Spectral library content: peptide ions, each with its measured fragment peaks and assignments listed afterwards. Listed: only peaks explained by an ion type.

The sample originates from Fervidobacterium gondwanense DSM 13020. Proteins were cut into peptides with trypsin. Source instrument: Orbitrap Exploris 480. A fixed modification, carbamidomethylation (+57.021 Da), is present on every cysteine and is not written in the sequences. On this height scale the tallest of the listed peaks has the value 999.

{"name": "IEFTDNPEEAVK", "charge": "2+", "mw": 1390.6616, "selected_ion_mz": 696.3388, "data": [[120.081, 451, "imm F"], [147.113, 282, "y(1)"], [215.139, 725, "a(2)"], [243.134, 999, "b(2)"], [246.181, 165, "y(2)"], [249.126, 171, "internal FT"], [672.360, 383, "y(6)"], [786.406, 186, "y(7)"], [901.439, 316, "y(8)"], [1002.478, 357, "y(9)"], [1149.550, 605, "y(10)"]]}
Certainty: 99%